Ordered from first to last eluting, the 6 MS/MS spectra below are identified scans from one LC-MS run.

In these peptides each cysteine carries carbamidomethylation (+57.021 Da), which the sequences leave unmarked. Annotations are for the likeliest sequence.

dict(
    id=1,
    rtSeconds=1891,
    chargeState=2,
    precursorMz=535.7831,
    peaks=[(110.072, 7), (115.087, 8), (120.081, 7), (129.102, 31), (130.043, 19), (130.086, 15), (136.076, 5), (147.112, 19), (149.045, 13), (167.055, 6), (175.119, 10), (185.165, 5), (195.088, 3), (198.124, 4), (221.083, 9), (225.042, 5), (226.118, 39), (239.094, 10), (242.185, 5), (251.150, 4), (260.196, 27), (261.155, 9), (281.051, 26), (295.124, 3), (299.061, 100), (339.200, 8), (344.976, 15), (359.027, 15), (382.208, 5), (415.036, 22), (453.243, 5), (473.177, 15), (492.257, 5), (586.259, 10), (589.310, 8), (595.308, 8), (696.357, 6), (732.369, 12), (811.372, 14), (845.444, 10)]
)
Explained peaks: 147.112 is y1 +K, 260.196 is y2 +L, 595.308 is y5 +GYD, 732.369 is y6 +H, 845.444 is y7 +I, 226.118 is b2 +PQ, 339.200 is b3 +I, 811.372 is b7, 129.102 is y1-H2O, 130.086 is y1-NH3, 242.185 is y2-H2O, 198.124 is a2, 473.177 is int HGYD, 110.072 is immonium H, 136.076 is immonium Y
Proposed peptide: PQIHGYDLK
Confidence: 99%
Bond coverage: 5 of 8 | Neutral mass: 1069.552 Da

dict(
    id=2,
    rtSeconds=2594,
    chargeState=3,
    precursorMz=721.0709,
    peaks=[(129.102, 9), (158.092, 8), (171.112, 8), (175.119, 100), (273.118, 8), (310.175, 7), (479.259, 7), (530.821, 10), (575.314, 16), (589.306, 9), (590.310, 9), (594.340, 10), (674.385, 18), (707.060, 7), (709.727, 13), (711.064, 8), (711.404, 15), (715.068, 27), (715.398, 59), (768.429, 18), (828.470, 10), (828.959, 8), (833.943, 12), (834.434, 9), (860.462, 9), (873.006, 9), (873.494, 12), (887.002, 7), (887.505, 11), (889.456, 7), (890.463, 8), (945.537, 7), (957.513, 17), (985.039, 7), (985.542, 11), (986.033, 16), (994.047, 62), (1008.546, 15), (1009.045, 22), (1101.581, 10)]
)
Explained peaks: 175.119 is y1 +R, 575.314 is y5, 674.385 is y6 +V, 860.462 is y7 +W, 957.513 is y8 +P, 479.259 is y8++, 833.943 is y14++, 530.821 is b8++, 887.002 is b15++, 994.047 is b17++ +VD, 158.092 is y1-NH3, 273.118 is y2-NH3, 1008.546 is y17-NH3++, 887.505 is b7-NH3, 594.340 is b10-NH3++, 828.470 is b14-H2O++, 828.959 is b14-NH3++, 985.039 is b17-H2O++, 985.542 is b17-NH3++, 715.068 is precursor-H2O+++, 715.398 is precursor-NH3+++, 1009.045 is y17-NH3++ 13C
Proposed peptide: KPLRFYVRGSPWVSVVDR
Confidence: 90%
Bond coverage: 8 of 17 | Neutral mass: 2160.191 Da

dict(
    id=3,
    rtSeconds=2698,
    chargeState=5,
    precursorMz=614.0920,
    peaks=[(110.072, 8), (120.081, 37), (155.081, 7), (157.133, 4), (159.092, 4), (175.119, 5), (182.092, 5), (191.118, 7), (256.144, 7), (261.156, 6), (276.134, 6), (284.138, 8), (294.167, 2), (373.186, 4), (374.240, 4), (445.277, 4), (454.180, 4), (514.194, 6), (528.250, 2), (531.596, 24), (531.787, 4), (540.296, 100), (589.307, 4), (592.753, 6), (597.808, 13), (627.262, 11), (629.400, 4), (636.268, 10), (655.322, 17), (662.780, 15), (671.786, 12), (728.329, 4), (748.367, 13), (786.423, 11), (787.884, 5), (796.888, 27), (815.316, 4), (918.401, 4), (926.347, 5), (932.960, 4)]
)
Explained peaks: 175.119 is y1 +R, 786.423 is y6, 540.296 is y8++ +HR, 597.808 is y9++ +D, 655.322 is y10++ +D, 748.367 is y11++ +W, 796.888 is y12++ +P, 531.596 is y12+++, 531.787 is y8-NH3++, 787.884 is y12-H2O++, 182.092 is b2-H2O, 918.401 is b8-H2O, 592.753 is b10-H2O++, 636.268 is b11-H2O++, 671.786 is b12-H2O++, 728.329 is b13-H2O++, 256.144 is int PW-CO, 276.134 is int FQ, 284.138 is int PW, 294.167 is int HR, 514.194 is int PWDD, 110.072 is immonium H, 120.081 is immonium F, 159.092 is immonium W
Proposed peptide: QAAFQMQMHESALPWDDHRPQVTWR via the M+1 peak
Confidence: 90%
Bond coverage: 7 of 24 | Neutral mass: 3065.424 Da (M+1 peak)

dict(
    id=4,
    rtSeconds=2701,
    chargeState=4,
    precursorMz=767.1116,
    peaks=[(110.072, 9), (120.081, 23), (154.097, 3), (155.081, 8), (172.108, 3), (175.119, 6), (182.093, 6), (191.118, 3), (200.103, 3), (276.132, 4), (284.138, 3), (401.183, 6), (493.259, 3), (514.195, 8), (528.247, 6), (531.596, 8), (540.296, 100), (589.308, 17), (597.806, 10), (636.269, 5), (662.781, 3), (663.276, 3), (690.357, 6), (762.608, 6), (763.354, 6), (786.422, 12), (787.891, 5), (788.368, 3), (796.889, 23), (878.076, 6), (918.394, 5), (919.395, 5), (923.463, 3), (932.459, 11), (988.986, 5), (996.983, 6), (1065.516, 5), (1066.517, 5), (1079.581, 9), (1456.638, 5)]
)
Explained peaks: 175.119 is y1 +R, 786.422 is y6, 1079.581 is y8 +HR, 540.296 is y8++, 597.806 is y9++ +D, 796.889 is y12++ +PWD, 531.596 is y12+++, 932.459 is y15++ +SAL, 996.983 is y16++ +E, 1065.516 is y17++ +H, 200.103 is b2 +QA, 787.891 is y12-H2O++, 788.368 is y12-NH3++, 923.463 is y15-H2O++, 182.093 is b2-H2O, 401.183 is b4-NH3, 528.247 is b5-H2O, 918.394 is b8-H2O, 636.269 is b11-H2O++, 1456.638 is b13-NH3, 172.108 is a2, 762.608 is precursor-H2O++++, 276.132 is int FQ, 284.138 is int PW, 514.195 is int PWDD, 110.072 is immonium H, 120.081 is immonium F, 919.395 is b8-H2O 13C
Proposed peptide: QAAFQMQMHESALPWDDHRPQVTWR
Confidence: 90%
Bond coverage: 9 of 24 | Neutral mass: 3064.417 Da

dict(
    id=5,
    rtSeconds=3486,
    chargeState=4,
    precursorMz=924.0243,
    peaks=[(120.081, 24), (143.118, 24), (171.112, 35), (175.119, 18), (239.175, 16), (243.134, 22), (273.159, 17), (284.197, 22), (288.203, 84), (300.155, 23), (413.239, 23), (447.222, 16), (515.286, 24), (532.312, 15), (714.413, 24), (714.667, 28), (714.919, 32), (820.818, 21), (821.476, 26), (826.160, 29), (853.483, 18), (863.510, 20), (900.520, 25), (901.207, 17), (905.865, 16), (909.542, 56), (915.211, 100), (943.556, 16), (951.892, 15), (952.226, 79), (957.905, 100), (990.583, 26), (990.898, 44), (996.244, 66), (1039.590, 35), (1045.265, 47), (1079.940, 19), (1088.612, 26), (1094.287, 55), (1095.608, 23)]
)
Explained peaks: 175.119 is y1 +R, 288.203 is y2 +L, 826.160 is y22+++, 915.211 is y25+++ +PAV, 957.905 is y26+++ +Q, 996.244 is y27+++ +D, 1045.265 is y28+++ +F, 1094.287 is y29+++ +F, 171.112 is b2 +LG, 284.197 is b3 +L, 413.239 is b4 +E, 143.118 is a2, 243.134 is int LE, 300.155 is int GLE, 447.222 is int GLEF, 120.081 is immonium F
Proposed peptide: LGLEFFDQPAVPLARAFLGQVLVRRLPNGTELR
Confidence: 90%
Bond coverage: 10 of 32 | Neutral mass: 3692.068 Da

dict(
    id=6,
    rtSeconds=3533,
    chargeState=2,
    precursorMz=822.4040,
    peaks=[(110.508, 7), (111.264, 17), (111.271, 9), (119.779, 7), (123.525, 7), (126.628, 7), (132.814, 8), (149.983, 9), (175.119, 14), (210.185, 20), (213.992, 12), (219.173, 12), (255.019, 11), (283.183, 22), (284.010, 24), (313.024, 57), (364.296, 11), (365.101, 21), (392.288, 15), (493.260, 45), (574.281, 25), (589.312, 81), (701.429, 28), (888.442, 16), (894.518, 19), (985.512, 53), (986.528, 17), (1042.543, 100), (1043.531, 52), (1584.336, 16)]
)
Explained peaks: 175.119 is y1 +R, 589.312 is y5, 985.512 is y9, 493.260 is y9++, 1042.543 is y10 +G
Proposed peptide: [Carbamyl]-ERCLGPPTTPGPYR
Confidence: 90%
Bond coverage: 4 of 13 | Neutral mass: 1642.793 Da

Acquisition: The sample derives from Homo sapiens. Proteins were subjected to digestion with trypsin. The data were collected using HCD fragmentation.